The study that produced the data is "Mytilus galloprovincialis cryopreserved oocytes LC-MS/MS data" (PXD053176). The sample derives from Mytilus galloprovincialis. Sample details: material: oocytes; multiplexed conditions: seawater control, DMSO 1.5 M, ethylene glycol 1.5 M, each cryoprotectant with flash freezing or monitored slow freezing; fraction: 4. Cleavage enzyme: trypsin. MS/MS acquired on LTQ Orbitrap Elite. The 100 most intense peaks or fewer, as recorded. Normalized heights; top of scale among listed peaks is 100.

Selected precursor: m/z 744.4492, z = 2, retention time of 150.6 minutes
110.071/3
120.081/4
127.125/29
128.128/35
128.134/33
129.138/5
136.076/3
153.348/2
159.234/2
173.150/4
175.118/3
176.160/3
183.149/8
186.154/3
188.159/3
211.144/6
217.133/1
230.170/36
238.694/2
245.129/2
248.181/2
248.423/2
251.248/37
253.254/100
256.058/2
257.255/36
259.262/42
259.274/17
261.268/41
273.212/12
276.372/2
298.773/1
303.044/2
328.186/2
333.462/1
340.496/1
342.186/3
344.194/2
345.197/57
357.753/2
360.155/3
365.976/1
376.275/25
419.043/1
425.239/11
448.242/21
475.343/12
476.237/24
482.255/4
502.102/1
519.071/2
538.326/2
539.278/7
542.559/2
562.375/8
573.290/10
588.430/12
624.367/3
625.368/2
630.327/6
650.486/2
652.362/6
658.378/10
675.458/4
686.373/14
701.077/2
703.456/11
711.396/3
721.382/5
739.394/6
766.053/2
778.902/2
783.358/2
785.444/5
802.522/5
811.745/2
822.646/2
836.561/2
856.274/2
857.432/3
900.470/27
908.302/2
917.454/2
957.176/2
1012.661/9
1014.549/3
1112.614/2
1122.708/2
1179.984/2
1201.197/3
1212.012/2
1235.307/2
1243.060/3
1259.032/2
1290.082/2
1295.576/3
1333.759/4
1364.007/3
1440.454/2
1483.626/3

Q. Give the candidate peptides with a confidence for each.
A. [TMT6plex]-DMPIVDLVK[TMT6plex], almost certain

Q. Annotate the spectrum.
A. y1 = 376.275; y2 = 475.343; y3 = 588.430; y4 = 703.456; y5 = 802.522; y7 = 1012.661; b1 = 345.197; b2 = 476.237; b3 = 573.290; b4 = 686.373; b5 = 785.444; b6 = 900.470; b8 = 1112.614; a2 = 448.242; a4 = 658.378; int(IVD) = 328.186; int(MPI) = 342.186; int(PIVD) = 425.239; int(PIVDL) = 538.326; whole tag = 230.170; tag reporter = 127.125; tag reporter = 128.128; tag reporter = 128.134; tag reporter = 129.138

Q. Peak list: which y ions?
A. y1, y2, y3, y4, y5 and y7.